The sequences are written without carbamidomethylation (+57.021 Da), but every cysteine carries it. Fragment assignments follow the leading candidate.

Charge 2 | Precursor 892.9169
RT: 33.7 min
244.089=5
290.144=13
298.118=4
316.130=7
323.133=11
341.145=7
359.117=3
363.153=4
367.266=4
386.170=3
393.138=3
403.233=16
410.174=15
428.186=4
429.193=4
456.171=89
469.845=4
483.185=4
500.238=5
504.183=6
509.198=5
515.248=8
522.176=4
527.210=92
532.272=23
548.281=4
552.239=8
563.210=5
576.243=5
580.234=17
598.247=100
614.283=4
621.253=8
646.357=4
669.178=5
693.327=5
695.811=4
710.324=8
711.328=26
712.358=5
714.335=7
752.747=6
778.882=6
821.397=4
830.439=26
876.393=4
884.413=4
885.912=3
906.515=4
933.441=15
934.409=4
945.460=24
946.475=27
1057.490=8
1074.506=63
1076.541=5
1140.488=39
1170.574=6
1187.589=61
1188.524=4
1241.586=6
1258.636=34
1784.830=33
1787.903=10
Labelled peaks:
ion	m/z
y2 +DR	290.144
y3 +I	403.233
y4 +E	532.272
y7 +NAL	830.439
y8 +D	945.460
y9 +E	1074.506
y10 +L	1187.589
y11 +A	1258.636
b3 +[-17.0265]-QTQ	341.145
b4 +D	456.171
b5 +A	527.210
b6 +A	598.247
b7 +L	711.328
b11	1140.488
y4-NH3	515.248
y9-NH3	1057.490
y10-NH3	1170.574
y11-NH3	1241.586
y13-NH3^2+	714.335
b3-H2O	323.133
b5-H2O	509.198
b6-H2O	580.234
b7-H2O	693.327
precursor-NH3^2+	884.413
precursor	1784.830
EDN internal	359.117
QDAA internal	386.170
Best hit: [-17.0265]-QTQDAALEDNALEIDR [very strong, 99%]
Precursor error: -1.8 ppm; Matched intensity: 77%; Protein's organism: Caulobacter vibrioides; Observed mass: 1783.819 Da; Order not shown by the fragments: Q1-Q3, N10-A11, D15-R16

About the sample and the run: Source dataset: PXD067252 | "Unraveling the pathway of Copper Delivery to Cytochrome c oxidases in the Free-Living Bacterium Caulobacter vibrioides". Material from Caulobacter vibrioides NA1000 was analysed. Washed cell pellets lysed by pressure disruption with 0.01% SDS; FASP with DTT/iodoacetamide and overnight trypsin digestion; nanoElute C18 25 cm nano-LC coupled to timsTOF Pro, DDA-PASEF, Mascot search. The sample: strain: NA1000; material: whole cells. The digestion used trypsin. The measurements were made on timsTOF Pro.